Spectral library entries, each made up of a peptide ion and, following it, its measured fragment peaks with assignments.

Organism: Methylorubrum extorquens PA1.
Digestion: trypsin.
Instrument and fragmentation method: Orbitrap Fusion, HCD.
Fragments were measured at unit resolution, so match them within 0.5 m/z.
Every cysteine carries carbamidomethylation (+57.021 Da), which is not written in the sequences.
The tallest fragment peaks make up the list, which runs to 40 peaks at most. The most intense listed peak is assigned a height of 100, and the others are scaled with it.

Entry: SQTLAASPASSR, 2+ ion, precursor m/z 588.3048
- 746.5 (100) = y8
- 675.4 (91) = y7
- 216.1 (80) = b2
- 517.3 (58) = y5
- 579.0 (55) = precursor-H2O++
- 604.3 (53) = y6
- 859.5 (50) = y9
- 317.1 (43) = b3
- 960.7 (42) = y10
- 747.5 (42) = y8 13C
- 299.1 (41) = b3-H2O
- 215.1 (29)
- 412.1 (27) = b4-H2O
- 961.6 (23) = y10 13C
- 579.9 (19)
- 676.5 (18) = y7 13C
- 466.3 (15)
- 570.6 (15)
- 199.2 (15) = b2-NH3
- 129.2 (15)
- 187.1 (14)
- 605.3 (14) = y6 13C
- 501.3 (13) = b5
- 471.7 (13)
- 488.3 (12)
- 611.3 (12)
- 300.1 (12)
- 413.2 (12)
- 464.9 (11)
- 483.3 (11) = b5-H2O
- 527.2 (11)
- 181.0 (11)
- 243.1 (11)
- 819.5 (10)
- 357.3 (10)
- 185.1 (9)
- 456.3 (9)
- 472.9 (9)
- 147.2 (9)
- 223.1 (9)
Chance of being right: 0.99